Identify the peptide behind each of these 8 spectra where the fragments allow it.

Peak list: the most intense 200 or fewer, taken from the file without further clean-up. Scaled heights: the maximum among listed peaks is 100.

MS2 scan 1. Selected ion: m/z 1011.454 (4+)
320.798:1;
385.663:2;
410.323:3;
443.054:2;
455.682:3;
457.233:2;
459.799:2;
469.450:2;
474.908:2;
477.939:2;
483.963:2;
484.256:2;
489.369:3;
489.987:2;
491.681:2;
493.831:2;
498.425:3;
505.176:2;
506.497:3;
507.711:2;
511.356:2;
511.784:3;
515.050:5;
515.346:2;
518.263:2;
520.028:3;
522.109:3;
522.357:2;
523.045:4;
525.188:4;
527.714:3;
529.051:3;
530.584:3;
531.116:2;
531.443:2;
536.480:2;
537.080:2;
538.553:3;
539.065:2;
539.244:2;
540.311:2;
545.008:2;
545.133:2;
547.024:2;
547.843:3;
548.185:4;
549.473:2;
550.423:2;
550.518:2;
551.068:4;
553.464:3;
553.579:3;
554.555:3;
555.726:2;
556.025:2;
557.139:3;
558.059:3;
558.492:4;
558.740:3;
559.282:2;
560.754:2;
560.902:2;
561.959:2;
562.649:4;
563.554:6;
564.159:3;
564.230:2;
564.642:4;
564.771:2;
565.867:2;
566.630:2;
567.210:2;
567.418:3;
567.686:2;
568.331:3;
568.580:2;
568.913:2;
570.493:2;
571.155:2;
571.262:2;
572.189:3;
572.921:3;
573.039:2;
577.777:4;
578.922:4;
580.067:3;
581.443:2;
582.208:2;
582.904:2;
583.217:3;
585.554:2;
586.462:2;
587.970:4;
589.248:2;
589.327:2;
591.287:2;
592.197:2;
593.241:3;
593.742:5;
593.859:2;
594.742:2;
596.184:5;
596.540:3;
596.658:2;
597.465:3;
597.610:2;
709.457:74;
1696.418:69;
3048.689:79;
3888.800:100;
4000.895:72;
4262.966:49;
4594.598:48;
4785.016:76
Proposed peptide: unidentified

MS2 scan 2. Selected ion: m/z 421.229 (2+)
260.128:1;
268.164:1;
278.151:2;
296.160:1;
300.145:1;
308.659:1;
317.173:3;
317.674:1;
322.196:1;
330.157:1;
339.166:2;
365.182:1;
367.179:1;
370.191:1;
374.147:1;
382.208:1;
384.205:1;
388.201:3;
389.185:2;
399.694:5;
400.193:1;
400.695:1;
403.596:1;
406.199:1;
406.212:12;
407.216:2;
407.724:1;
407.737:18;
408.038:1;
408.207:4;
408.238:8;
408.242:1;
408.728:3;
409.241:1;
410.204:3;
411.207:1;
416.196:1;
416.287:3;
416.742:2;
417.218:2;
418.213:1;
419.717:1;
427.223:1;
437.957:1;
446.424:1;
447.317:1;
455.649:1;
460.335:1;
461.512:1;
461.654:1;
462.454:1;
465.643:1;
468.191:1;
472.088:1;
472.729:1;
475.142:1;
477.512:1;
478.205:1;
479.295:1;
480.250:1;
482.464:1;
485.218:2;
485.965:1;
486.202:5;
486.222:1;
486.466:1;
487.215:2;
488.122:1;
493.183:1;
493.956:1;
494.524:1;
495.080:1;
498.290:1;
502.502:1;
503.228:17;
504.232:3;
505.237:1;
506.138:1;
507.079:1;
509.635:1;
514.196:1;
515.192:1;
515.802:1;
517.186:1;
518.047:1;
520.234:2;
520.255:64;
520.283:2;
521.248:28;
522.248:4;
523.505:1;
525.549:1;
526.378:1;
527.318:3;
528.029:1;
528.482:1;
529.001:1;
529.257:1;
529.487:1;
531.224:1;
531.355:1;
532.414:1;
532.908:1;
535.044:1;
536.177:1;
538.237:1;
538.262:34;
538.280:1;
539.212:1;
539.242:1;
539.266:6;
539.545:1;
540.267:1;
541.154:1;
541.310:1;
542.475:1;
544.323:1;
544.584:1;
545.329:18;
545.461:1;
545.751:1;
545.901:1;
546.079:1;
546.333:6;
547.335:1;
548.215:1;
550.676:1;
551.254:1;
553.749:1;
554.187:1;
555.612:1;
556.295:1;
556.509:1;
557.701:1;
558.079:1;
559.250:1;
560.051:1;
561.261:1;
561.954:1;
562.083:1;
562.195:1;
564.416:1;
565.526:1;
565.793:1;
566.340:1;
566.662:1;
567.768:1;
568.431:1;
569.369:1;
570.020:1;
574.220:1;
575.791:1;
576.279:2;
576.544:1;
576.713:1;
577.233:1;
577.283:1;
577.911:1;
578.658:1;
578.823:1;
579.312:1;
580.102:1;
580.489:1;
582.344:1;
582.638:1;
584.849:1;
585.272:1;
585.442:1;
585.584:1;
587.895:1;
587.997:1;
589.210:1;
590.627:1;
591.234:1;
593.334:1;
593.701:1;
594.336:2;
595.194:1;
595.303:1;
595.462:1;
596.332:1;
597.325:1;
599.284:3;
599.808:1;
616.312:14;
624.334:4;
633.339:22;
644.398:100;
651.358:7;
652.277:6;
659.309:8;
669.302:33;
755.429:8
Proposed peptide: none found

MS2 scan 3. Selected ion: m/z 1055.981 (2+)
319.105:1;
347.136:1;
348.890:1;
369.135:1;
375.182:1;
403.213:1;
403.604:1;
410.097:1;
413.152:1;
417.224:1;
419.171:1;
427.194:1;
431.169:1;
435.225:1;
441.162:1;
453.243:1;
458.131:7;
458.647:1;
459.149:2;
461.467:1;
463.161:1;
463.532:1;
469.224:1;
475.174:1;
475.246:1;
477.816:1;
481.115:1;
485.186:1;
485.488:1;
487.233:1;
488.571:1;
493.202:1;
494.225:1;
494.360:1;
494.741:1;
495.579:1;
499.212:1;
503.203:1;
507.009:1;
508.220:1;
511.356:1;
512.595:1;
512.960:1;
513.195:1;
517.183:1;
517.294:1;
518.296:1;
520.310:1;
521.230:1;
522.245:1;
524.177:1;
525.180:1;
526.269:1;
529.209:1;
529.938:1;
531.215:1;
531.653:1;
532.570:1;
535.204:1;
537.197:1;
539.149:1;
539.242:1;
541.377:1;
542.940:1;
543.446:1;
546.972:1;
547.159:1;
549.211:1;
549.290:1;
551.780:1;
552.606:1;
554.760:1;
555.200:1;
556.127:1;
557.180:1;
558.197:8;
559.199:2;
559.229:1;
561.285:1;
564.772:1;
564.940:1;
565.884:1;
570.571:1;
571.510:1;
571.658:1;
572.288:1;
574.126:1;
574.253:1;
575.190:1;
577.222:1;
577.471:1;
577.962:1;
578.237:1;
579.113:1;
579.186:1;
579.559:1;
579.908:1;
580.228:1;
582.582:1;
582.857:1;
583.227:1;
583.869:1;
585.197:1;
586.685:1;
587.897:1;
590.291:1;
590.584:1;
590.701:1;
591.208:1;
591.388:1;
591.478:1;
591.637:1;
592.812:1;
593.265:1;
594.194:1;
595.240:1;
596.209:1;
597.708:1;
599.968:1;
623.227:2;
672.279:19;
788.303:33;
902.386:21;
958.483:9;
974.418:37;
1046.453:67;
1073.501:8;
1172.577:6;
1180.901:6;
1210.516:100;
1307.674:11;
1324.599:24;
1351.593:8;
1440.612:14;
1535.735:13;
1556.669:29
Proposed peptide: EVDTMDTFVDSSWYFLR
Reliability: strong
Molecular formula: C96H135N21O31S
Matched intensity: 7%
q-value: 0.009
Organism: Clostridioides difficile
Interpreted peaks: 958.483 -> y7, 1073.501 -> y8, 1172.577 -> y9, 1535.735 -> y12

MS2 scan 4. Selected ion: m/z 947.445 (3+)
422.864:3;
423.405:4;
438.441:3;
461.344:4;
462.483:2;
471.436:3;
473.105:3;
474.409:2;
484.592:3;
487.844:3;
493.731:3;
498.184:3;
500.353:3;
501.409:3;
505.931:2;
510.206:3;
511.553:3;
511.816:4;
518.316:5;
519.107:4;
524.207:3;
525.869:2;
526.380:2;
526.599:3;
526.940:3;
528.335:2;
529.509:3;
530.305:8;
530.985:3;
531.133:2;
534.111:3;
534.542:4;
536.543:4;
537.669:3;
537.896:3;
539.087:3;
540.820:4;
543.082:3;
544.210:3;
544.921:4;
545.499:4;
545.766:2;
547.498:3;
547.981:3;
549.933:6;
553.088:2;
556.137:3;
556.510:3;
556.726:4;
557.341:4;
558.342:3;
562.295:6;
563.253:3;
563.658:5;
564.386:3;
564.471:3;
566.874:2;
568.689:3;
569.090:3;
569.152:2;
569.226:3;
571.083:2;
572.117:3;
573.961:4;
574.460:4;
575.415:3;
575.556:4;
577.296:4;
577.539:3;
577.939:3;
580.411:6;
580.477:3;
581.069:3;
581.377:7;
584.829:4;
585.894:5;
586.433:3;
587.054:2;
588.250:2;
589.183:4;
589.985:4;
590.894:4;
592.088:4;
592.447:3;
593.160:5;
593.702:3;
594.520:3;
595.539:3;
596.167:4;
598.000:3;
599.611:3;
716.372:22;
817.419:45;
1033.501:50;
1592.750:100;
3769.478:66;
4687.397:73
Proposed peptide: no reliable match

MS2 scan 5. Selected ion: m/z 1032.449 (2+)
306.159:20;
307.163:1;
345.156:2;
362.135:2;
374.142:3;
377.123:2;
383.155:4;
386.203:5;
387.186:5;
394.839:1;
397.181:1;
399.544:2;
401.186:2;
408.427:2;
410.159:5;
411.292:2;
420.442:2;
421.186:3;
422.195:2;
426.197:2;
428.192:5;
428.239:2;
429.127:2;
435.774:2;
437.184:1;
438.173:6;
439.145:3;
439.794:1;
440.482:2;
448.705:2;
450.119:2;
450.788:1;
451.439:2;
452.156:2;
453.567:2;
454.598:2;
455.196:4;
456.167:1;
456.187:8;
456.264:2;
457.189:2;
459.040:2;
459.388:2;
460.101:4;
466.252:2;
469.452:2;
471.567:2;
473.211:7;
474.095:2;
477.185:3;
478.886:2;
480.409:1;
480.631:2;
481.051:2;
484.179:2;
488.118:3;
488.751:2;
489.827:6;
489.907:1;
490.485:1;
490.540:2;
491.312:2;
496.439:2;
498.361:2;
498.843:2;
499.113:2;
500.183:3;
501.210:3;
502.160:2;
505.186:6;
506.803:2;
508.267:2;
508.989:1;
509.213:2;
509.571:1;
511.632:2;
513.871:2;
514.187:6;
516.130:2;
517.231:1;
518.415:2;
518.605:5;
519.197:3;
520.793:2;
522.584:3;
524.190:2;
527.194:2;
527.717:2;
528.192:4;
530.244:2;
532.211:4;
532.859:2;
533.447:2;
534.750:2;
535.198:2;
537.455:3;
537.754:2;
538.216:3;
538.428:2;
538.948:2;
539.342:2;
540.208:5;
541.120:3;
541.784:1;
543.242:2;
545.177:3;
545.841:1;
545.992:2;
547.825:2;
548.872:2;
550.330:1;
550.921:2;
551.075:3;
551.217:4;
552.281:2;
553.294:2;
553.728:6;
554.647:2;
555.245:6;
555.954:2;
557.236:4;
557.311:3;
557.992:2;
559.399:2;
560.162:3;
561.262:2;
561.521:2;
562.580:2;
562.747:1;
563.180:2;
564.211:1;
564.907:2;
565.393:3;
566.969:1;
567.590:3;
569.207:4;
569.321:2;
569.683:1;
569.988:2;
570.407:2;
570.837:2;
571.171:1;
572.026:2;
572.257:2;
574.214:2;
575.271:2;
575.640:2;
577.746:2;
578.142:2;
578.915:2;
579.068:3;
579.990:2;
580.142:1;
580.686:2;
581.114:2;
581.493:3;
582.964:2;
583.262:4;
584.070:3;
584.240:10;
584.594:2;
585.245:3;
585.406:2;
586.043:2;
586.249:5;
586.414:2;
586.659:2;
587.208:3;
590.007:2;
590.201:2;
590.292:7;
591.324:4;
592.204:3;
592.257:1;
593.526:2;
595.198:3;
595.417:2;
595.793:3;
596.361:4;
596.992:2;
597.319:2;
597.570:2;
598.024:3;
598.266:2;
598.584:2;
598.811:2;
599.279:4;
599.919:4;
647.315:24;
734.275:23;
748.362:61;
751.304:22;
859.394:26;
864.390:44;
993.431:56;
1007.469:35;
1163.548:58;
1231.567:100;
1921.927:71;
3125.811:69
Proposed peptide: not identified

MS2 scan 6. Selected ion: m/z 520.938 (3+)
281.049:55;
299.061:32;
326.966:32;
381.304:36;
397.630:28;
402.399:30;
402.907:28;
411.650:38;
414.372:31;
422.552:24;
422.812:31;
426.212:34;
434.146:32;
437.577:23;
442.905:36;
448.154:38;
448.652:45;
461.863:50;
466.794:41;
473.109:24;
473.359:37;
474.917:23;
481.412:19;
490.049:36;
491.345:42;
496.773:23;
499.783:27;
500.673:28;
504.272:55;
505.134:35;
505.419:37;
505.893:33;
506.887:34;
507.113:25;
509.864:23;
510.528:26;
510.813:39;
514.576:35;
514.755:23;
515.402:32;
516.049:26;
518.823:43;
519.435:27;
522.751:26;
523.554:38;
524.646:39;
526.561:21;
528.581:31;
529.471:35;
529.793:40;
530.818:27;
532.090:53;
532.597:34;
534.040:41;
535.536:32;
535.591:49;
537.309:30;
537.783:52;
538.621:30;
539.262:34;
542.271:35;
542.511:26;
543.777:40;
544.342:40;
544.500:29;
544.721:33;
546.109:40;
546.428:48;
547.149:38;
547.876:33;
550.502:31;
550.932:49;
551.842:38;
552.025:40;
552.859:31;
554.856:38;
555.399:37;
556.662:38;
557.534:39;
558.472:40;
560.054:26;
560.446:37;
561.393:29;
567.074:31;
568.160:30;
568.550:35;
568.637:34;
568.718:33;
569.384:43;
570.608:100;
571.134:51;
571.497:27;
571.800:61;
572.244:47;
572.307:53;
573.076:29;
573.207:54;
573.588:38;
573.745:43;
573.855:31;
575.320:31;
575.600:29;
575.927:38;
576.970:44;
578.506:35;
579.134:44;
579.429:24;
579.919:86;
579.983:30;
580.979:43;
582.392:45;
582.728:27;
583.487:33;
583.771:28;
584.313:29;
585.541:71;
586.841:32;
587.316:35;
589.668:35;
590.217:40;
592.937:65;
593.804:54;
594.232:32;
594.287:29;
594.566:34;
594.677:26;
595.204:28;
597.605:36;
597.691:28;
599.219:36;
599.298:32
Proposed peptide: unknown

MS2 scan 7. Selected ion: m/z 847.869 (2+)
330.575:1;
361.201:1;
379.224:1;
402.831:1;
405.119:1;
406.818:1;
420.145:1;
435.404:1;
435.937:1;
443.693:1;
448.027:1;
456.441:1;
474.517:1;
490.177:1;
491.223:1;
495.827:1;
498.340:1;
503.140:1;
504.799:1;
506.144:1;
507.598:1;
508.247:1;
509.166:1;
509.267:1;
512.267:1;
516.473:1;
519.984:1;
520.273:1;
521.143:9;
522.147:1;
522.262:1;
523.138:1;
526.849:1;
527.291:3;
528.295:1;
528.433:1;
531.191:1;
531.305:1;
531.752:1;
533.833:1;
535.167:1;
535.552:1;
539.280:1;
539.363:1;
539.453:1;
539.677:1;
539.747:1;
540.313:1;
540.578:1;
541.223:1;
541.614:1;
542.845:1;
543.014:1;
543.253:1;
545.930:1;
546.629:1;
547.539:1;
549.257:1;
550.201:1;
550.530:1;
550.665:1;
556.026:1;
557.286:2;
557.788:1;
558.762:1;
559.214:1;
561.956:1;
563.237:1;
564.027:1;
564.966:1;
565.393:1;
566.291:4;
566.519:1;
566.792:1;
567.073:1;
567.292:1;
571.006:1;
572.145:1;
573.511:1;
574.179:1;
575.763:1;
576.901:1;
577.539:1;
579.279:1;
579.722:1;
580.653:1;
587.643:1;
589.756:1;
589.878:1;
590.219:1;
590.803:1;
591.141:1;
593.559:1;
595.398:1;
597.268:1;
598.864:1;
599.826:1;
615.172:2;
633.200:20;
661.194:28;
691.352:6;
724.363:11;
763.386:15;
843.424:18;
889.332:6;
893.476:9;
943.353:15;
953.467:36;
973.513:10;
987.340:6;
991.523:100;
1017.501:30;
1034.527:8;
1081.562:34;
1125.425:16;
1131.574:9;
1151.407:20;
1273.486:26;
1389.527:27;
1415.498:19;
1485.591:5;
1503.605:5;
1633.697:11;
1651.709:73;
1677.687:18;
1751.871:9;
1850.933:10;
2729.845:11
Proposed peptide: unassigned

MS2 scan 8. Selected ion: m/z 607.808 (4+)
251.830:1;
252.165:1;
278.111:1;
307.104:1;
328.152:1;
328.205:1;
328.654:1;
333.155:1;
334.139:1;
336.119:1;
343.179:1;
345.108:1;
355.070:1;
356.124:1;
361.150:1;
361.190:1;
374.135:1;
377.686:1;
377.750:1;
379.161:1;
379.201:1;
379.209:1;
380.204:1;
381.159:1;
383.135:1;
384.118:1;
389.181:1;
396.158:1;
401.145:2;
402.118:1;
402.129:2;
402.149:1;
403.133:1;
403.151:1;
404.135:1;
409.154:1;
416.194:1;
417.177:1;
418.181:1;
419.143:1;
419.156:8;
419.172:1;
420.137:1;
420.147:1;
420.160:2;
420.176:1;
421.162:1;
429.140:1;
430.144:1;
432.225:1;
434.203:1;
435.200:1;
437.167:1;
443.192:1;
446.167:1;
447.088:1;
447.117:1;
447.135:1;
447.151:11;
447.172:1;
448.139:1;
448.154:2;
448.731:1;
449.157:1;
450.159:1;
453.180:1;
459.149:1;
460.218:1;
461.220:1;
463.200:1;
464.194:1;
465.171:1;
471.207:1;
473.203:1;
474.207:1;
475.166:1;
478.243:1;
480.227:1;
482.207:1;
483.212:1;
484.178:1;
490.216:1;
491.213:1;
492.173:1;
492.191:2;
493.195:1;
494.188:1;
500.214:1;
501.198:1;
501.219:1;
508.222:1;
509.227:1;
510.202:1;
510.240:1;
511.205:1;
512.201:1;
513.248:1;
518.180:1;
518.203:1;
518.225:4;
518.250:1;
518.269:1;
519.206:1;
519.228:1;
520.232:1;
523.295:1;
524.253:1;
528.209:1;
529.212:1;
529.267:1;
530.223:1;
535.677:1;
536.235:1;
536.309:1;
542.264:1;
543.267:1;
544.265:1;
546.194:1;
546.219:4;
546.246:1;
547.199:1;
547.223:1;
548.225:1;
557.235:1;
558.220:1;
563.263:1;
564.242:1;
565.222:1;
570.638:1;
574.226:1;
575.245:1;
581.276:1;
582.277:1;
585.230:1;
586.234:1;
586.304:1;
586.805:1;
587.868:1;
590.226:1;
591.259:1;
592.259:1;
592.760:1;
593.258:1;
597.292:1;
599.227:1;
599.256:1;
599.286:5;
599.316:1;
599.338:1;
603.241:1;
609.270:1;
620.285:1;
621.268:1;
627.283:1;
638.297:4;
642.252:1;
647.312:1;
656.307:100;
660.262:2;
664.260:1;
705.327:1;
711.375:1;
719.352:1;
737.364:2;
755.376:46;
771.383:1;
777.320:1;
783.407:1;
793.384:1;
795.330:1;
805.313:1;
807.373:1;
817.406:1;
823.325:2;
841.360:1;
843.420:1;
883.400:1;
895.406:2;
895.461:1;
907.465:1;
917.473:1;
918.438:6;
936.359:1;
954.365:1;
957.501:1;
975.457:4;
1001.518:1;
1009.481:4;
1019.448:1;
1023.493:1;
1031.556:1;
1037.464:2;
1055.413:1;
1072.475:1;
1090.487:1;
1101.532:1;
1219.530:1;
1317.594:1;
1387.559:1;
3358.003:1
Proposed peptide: no confident match

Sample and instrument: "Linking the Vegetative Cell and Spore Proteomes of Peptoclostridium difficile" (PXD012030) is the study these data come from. The sample originates from Clostridioides difficile 630. Conditions of this sample: strain: 630; method: 15N metabolic labelling; ZIC-HILIC fractionation; nanoLC FT-ICR MS/MS. The digest was prepared with trypsin.